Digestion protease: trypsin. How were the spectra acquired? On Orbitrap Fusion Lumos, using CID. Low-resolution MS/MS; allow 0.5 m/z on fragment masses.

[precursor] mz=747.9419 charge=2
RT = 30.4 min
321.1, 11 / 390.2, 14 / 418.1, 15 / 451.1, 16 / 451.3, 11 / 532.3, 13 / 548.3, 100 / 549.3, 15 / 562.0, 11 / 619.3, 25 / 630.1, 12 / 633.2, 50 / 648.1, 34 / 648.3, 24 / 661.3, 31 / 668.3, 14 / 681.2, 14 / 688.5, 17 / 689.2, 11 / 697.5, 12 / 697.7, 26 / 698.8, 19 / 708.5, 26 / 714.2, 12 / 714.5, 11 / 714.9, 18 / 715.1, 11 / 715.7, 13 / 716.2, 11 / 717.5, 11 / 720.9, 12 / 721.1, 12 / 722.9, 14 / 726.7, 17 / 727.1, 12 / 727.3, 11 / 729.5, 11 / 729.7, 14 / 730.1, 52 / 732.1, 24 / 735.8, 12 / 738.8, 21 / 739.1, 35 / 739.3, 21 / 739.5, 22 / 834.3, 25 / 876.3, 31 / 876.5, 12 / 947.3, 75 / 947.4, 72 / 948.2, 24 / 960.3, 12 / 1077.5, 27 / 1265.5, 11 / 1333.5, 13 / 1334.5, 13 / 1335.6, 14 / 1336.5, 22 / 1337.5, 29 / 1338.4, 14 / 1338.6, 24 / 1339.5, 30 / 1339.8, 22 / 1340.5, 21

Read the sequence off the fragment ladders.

The precursor's neutral mass is 1493.869 Da, given m/z 747.9419 and charge 2+.

Reading from the C-terminal end, the y series starts at water plus a proton (19.018):
y1 451.1: +432.1 = K(+304.21)
y2 548.3: +97.2 = P
y3 619.3: +71.0 = A
y5 834.3: +215.0 = a gap that may be N + T, or Q + S (this step gives no order)
y7 1077.5: +243.2 = a gap that may be D + Q, or E + N, or G + W, or R + S (this step gives no order)
Going from the last y ion to the whole peptide (MH+): 417.4 = L/I with the terminal +304.21

Start at 1.007 (a proton) and follow the b series from the N-terminus:
b1 418.1: +417.1 = L/I with the terminal +304.21
b2 532.3: +114.2 = N
b3 661.3: +129.0 = E
b5 876.3: +215.0 = a gap that may be N + T, or Q + S (this step gives no order)
b6 947.3: +71.0 = A
Delta (MH+ - H2O - last b): 529.6 = a gap that may be K(+304.21) + P (this step gives no order)

Reading, N- to C-terminus: (+304.21)-LNE[215.0]APK(+304.21) (unresolved stretches are given as masses). Any L could be I.

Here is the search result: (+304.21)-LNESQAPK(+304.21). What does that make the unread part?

- SQ: calculated 215.091, observed 215.0
Calculated mass 1493.870 Da; observed 1493.869 Da.

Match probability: 98%
Matched peaks: 390.2 -> a1, 418.1 -> b1, 451.1 -> y1, 532.3 -> b2, 548.3 -> y2, 549.3 -> y2 isotope, 619.3 -> y3, 633.2 -> a3, 661.3 -> b3, 739.1 -> precursor-H2O++, 834.3 -> y5, 876.3 -> b5, 947.3 -> b6, 1077.5 -> y7